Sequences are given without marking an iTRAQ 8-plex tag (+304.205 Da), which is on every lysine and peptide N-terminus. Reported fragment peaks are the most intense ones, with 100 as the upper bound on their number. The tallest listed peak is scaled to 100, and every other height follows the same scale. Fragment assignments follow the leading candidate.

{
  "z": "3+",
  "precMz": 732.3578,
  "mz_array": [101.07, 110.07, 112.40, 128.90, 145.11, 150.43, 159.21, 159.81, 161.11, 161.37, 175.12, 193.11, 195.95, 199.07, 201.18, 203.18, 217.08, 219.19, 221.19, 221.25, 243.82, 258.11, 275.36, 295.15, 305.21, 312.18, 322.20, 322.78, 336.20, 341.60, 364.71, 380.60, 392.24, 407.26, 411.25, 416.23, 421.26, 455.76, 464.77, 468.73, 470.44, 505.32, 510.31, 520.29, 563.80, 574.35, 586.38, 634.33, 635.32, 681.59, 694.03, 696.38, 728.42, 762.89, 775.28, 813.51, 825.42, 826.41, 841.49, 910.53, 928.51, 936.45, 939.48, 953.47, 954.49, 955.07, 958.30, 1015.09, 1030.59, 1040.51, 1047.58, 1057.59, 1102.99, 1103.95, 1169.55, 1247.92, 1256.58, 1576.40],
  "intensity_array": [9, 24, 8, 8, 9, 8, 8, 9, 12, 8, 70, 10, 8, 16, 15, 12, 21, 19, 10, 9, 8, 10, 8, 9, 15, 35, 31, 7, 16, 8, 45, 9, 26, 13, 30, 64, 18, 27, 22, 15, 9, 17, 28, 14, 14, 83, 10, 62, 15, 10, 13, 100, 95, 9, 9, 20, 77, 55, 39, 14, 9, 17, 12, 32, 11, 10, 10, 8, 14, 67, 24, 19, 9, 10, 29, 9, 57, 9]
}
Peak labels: {"175.12": "y1", "312.18": "y2", "411.25": "y3", "510.31": "y4", "696.38": "y6", "825.42": "y7", "953.47": "y8", "1040.51": "y9", "1169.55": "y10", "1256.58": "y11", "392.24": "b1", "505.32": "b2", "826.41": "b5", "939.48": "b6", "295.15": "y2-NH3", "936.45": "y8-NH3", "468.73": "y8-NH3^2+", "574.35": "b3-H3PO4", "728.42": "b5-H3PO4", "841.49": "b6-H3PO4", "1057.59": "b8-H3PO4", "199.07": "internal SE-H2O", "217.08": "internal SE", "258.11": "internal QE", "336.20": "internal VVH", "101.07": "immonium Q", "110.07": "immonium H"}
Possible sequences: {"SLS(ph)PGLSESQEGEVVHR": "99%"}
Elemental formula: C82[13C]7H148N26[15N]O35P | Precursor error: -2.7 ppm | Matched intensity: 57% | Cleavages seen: 13 of 16 | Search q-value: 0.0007 | Protein: RING-type domain-containing protein (PHATRDRAFT_36079, B7G0B6) | Protein positions: 408-424 | Measured neutral mass: 2194.052 Da | Stretches of unproven order: S3-G5, G12-E13

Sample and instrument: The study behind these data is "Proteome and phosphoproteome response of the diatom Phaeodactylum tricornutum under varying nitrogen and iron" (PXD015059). The sample comes from Phaeodactylum tricornutum. Recorded for this sample: material: cells. Digest: trypsin. Instrument used: LTQ Orbitrap Velos.